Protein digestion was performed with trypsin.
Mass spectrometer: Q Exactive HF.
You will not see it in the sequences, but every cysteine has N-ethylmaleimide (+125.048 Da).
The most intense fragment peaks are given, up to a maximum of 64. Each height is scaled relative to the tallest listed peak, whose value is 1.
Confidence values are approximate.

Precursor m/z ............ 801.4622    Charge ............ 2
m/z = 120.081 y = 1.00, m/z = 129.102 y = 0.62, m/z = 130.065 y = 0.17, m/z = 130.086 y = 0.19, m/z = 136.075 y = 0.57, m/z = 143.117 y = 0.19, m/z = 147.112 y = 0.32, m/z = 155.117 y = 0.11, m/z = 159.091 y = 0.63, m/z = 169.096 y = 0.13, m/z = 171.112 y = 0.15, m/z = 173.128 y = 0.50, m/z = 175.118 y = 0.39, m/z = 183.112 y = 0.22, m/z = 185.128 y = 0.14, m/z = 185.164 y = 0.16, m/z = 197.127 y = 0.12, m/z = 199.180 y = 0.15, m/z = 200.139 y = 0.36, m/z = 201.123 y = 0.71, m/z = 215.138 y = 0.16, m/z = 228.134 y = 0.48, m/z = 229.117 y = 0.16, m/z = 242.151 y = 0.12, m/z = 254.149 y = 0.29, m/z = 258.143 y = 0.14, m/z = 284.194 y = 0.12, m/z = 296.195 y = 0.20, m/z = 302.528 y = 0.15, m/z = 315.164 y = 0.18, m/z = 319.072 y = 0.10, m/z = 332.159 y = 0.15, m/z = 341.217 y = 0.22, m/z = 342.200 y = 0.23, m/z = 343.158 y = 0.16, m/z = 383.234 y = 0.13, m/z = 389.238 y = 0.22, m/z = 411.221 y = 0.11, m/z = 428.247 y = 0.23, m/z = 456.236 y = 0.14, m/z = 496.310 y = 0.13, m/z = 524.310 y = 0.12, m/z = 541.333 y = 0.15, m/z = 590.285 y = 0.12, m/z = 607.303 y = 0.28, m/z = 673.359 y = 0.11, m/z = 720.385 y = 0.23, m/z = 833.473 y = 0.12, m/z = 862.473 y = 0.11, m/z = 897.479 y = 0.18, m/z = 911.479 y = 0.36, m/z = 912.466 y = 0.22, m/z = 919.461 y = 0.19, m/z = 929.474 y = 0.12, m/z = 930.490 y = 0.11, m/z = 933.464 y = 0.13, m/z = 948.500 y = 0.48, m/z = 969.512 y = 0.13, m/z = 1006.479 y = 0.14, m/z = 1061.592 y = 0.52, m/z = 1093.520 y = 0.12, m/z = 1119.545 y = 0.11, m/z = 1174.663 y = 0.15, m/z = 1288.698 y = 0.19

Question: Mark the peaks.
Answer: 147.112 (y1), 389.238 (y3), 607.303 (y4), 720.385 (y5), 833.473 (y6), 948.500 (y7), 1061.592 (y8), 1174.663 (y9), 1288.698 (y10), 201.123 (b2), 428.247 (b4), 541.333 (b5), 129.102 (y1-18), 130.086 (y1-17), 258.143 (y2-18), 590.285 (y4-17), 930.490 (y7-18), 183.112 (b2-18), 296.195 (b3-18), 411.221 (b4-17), 524.310 (b5-17), 173.128 (a2), 315.164 (int. SLN), 341.217 (int. LNL), 342.200 (int. LLD), 159.091 (imm W)

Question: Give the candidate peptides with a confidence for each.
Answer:
1. LSLNLLDLIW(diox)LEK (90%)

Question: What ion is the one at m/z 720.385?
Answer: The peak at m/z 720.385 comes from y5, that is, the last 5 residues (IWLEK), charge 1+.

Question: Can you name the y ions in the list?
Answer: y1, y3, y4, y5, y6, y7, y8, y9 and y10.

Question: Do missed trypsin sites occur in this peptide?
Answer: Count: 0.